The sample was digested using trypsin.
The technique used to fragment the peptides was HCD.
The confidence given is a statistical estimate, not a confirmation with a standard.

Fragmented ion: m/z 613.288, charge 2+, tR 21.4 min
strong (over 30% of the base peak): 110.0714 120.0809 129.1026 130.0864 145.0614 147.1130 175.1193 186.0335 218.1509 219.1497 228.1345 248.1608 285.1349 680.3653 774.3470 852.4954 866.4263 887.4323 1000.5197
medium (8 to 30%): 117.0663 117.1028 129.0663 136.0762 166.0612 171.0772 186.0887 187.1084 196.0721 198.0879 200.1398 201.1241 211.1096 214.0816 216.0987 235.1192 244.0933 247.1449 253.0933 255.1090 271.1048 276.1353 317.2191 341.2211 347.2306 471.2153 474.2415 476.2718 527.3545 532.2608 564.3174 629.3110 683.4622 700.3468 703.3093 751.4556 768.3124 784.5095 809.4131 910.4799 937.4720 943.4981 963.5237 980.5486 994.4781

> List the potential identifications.
1. GSSGAGEGFEVTK - confident

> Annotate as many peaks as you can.
  147.1130 y1 +K
  248.1608 y2 +T
  347.2306 y3 +V
  476.2718 y4 +E
  680.3653 y6 +GF
  809.4131 y7 +E
  866.4263 y8 +G
  937.4720 y9 +A
  994.4781 y10 +G
  145.0614 b2 +GS
  129.1026 y1-H2O
  130.0864 y1-NH3
  532.2608 y11-H2O(2+)
  214.0816 b3-H2O
  271.1048 b4-H2O
  117.0663 a2
  186.0887 int(GAG)
  198.0879 int(SGA-H2O)
  216.0987 int(SGA)
  244.0933 int(GEG)
  120.0809 imm F

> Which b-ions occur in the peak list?
b2.

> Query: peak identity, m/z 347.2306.
mz=347.2306; ion=y3; description=the last 3 residues (VTK), charge 1+

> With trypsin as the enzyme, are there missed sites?
None were missed.

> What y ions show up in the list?
y1, y2, y3, y4, y6, y7, y8, y9 and y10.